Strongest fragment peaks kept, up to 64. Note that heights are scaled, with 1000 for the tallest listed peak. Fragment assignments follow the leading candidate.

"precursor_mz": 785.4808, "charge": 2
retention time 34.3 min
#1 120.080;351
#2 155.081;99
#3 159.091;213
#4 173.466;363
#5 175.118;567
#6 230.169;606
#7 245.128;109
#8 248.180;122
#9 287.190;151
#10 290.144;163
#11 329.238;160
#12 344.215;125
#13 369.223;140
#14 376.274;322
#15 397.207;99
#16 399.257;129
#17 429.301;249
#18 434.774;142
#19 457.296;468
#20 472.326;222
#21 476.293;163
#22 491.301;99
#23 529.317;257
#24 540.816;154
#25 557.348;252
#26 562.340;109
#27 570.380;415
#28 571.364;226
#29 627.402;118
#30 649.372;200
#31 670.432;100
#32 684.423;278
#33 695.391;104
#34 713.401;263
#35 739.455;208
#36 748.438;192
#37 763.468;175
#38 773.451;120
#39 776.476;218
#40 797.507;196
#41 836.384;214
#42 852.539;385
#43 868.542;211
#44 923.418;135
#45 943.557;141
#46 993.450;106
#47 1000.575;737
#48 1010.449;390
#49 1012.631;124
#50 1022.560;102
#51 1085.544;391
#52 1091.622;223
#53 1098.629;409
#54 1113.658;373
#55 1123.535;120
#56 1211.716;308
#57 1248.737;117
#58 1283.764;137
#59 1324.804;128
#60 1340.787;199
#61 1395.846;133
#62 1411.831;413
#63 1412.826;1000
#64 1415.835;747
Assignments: 175.118 [y1], 472.326 [y4], 773.451 [y7], 943.557 [y9], 1000.575 [y10], 1113.658 [y11], 1283.764 [y13], 287.190 [b1], 344.215 [b2], 457.296 [b3], 570.380 [b4], 627.402 [b5], 684.423 [b6], 797.507 [b7], 868.542 [b8], 1098.629 [b10], 1211.716 [b11], 1324.804 [b12], 1395.846 [b13], 429.301 [a3], 776.476 [parent-H2O 2+], 230.169 [tag ion]
Peptide: (+229.16)-GGLIGGIATELLAR
How sure: 0.99
Mods: a TMT 6/10/11-plex tag on the N-terminus | Formula: C67[13C]4H125N18[15N]O20 | Monoisotopic mass: 1568.9453 Da | Error: +1.1 ppm | Bonds covered: 12 of 13 | Observed mass: 1568.947 Da

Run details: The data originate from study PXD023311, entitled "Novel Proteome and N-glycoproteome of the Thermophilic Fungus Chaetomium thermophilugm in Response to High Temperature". Species of origin: Thermochaetoides thermophila. Conditions of this sample: strain: CGMCC 3.17990; material: mycelium; medium: CCM medium; time: 3 days growth; temperature: 30, 50 and 55 °C mixed in one TMT set; fraction: 7. Protein digestion was performed with trypsin. Spectra were acquired by HCD fragmentation; the instrument was Q Exactive Plus.